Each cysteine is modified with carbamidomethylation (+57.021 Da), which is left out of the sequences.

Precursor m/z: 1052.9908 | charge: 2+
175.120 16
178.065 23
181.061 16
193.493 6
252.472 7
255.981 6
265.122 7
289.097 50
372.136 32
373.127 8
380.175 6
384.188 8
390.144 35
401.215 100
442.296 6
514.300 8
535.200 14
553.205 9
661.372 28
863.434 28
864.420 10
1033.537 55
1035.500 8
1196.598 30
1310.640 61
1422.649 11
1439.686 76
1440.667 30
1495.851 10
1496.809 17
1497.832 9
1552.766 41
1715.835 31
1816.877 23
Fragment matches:
y3 401.215
y12 1439.686
y11 1310.640
y9 1033.537
b2 289.097
y13 1552.766
b3 390.144
b3-H2O 372.136
y14 1715.835
y10 1196.598
y5 661.372
y7 863.434
y15 1816.877
y1 175.120
b4-H2O 535.200
y12-NH3 1422.649
b4 553.205
y3-NH3 384.188
y4 514.300
First choice: CQTYLENYGISDFIPER
Assignment confidence: very high
Formula: C93H137N23O31S
Monoisotopic mass: 2103.9572 Da
Error: +4.7 ppm
Explained intensity: 79%
Cleavages seen: 12 of 16
Order not shown by the fragments: C1-Q2, G9-I10, S11-D12, P15-E16

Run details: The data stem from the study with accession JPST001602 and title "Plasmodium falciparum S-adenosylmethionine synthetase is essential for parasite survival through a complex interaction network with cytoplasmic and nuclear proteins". Sample details: organism: Plasmodium falciparum; strain: NF54; extract: streptavidin pull-down of biotinylated proteins; method: nanoLC-MS/MS Orbitrap Exploris 480 DDA positive mode. Digestion protease: trypsin. These are HCD spectra.